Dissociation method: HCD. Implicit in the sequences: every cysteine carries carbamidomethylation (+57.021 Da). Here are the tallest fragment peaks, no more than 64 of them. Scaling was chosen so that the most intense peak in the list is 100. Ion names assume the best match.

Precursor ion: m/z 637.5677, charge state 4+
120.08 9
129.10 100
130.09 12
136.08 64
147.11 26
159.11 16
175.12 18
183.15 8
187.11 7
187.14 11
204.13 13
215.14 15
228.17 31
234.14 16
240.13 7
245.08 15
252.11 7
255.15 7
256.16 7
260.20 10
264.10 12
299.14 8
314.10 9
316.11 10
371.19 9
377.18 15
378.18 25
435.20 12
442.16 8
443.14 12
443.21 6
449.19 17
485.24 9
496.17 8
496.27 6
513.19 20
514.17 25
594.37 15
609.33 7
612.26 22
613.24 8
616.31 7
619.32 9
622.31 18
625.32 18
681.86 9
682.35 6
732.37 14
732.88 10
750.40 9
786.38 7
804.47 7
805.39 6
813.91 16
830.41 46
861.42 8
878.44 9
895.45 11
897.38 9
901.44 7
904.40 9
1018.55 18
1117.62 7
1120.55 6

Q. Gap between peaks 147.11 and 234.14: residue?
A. Peak-to-peak difference 87.03; matches serine (S), residue mass 87.03.

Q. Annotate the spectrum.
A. y1-H2O = 129.10, y1-NH3 = 130.09, imm Y = 136.08, y1 = 147.11, y2 = 234.14, b3-NH3 = 314.10, internal DEA = 316.11, internal EIQ = 371.19, b4-H2O = 442.16, b4-NH3 = 443.14, y4 = 485.24, y8++ = 496.27, b5-H2O = 513.19, b5-NH3 = 514.17, b6-H2O = 612.26, b6-NH3 = 613.24, y10-H2O++ = 616.31, y5 = 622.31, y10++ = 625.32, y11++ = 681.86, y6 = 750.40, y13-NH3++ = 805.39, y13++ = 813.91, y7-NH3 = 861.42, y14++ = 895.45, b8-NH3 = 904.40

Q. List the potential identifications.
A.
1) QSDEAVKYYTLEEIQKHNHSK (confident, 99%)

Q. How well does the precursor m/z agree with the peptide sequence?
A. The theoretical value, m/z 637.5673, yields a relative error of +0.6 ppm.

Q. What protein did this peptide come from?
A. Cytochrome b5 (CYB5A, P00167), residues 4 to 24.

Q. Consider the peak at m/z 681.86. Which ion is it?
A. The ion y11++ accounts for m/z 681.86: the last 11 residues (LEEIQKHNHSK), charge 2+.